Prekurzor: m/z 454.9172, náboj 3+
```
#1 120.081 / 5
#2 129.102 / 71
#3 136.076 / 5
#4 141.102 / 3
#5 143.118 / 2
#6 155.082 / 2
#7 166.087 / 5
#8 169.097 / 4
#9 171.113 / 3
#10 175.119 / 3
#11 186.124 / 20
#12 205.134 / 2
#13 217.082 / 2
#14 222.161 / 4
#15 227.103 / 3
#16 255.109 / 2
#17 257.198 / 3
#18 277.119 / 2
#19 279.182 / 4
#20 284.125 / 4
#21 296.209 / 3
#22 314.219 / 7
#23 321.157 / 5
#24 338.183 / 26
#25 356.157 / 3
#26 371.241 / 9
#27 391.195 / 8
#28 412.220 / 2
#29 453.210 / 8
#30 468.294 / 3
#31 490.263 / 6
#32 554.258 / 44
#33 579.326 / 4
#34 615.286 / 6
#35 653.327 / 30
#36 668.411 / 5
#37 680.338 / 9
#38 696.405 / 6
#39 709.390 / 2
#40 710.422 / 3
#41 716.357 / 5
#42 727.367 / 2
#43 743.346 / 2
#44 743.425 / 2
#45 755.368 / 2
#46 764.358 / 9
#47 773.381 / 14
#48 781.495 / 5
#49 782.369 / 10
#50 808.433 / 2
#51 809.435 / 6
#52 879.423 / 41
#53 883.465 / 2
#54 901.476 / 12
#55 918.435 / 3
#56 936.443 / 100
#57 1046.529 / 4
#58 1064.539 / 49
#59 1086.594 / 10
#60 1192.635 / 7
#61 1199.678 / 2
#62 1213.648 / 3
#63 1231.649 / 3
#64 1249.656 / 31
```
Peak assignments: 338.183 = y2 | 453.210 = y3 | 554.258 = y4 | 653.327 = y5 | 782.369 = y6 | 879.423 = y7 | 936.443 = y8 | 1064.539 = y9 | 1192.635 = y10 | 1249.656 = y11 | 171.113 = b2 | 710.422 = b7 | 321.157 = y2-NH3 | 764.358 = y6-H2O | 918.435 = y8-H2O | 1046.529 = y9-H2O | 1231.649 = y11-H2O | 141.102 = b3-H2O²⁺ | 143.118 = a2 | 155.082 = internal-GP | 186.124 = internal-GK | 217.082 = internal-TD | 227.103 = internal-PE | 257.198 = internal-KK | 284.125 = internal-GPE | 314.219 = internal-GKK | 371.241 = internal-GKKG | 412.220 = internal-KGPE | 136.076 = immonium Y
Sequence: IGKKGPEVTDRY
Estimated confidence: high
Competing matches: nothing close
Formula: C60H99N17O19
Monoisotopic mass: 1361.7303 Da
Mass error: -0.4 ppm
Explained intensity: 66%
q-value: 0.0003
Source protein: acylaminoacyl-peptidase (dpf-5, Q9TYX1)
Position in protein: 72-83
Species: Caenorhabditis elegans

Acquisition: The sample under study is from Caenorhabditis elegans. Experimental condition: strain: syp-4::ha(ie29); gfp::cosa-1(meIs8); genotype: HA-tagged SYP-4, GFP-tagged COSA-1; material: meiotic nuclei from germline; time: young adult (48 hours after L1); medium: peptone-enriched nematode growth medium with E. coli OP50; treatment: bait: anti-HA antibody (SYP-4::HA); extract: anti-HA immunoprecipitation, in-gel digestion. The digest was prepared with chymotrypsin.